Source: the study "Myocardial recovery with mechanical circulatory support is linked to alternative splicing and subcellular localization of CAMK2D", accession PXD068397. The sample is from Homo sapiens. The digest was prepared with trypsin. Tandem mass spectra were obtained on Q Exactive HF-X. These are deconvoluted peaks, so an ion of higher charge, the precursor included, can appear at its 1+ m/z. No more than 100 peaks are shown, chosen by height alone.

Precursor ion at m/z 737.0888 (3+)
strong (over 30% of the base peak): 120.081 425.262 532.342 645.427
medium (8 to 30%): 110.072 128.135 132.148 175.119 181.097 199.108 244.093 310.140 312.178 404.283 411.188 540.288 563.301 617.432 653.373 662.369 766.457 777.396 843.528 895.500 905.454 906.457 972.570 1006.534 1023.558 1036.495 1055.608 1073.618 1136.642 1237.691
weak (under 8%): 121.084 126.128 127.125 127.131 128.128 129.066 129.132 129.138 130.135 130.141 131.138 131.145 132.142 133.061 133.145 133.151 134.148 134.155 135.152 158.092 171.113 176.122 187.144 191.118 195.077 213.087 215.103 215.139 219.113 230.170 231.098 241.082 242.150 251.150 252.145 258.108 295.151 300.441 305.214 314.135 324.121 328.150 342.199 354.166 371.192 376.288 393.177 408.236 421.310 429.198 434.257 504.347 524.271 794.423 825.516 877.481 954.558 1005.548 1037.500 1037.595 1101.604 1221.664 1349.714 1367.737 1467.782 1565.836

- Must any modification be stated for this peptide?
  Yes: a TMTpro tag on the N-terminus.

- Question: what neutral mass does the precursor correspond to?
  With 1.00728 as the proton mass, (m/z − 1.00728) × 3 = 2208.245 Da.

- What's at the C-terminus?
  Arginine, R.

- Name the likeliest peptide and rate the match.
  [TMTpro]-VQLPTETLQELLDLHR
Confidence in the match: 99%

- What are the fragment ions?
  * 175.119 = y1
* 312.178 = y2
* 425.262 = y3
* 540.288 = y4
* 653.373 = y5
* 766.457 = y6
* 895.500 = y7
* 1023.558 = y8
* 1136.642 = y9
* 1237.691 = y10
* 1467.782 = y12
* 404.283 = b1
* 532.342 = b2
* 645.427 = b3
* 843.528 = b5
* 972.570 = b6
* 1073.618 = b7
* 158.092 = y1-NH3
* 295.151 = y2-NH3
* 408.236 = y3-NH3
* 1005.548 = y8-H2O
* 1006.534 = y8-NH3
* 1349.714 = y11-NH3
* 825.516 = b5-H2O
* 954.558 = b6-H2O
* 1055.608 = b7-H2O
* 376.288 = a1
* 504.347 = a2
* 617.432 = a3
* 171.113 = internal PT-CO
* 181.097 = internal PT-H2O
* 187.144 = internal TL-CO
* 199.108 = internal PT
* 213.087 = internal TE-H2O
* 215.139 = internal TL
* 231.098 = internal TE
* 242.150 = internal QL
* 251.150 = internal LH
* 258.108 = internal QE
* 310.140 = internal PTE-H2O
* 328.150 = internal PTE
* 371.192 = internal LQE
* 429.198 = internal PTET
* 110.072 = immonium H
* 305.214 = whole tag
* 126.128 = reporter
* 127.125 = reporter
* 127.131 = reporter
* 128.128 = reporter
* 128.135 = reporter
* 129.132 = reporter
* 129.138 = reporter
* 130.135 = reporter
* 130.141 = reporter
* 131.138 = reporter
* 131.145 = reporter
* 132.142 = reporter
* 132.148 = reporter
* 133.145 = reporter
* 133.151 = reporter
* 134.148 = reporter
* 134.155 = reporter
* 135.152 = reporter
* 176.122 = y1 iso1

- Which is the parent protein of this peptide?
  Guanylate-binding protein 1 (GBP1, P32455), residues 343 to 358; the same sequence is also encoded elsewhere (other genes: 1).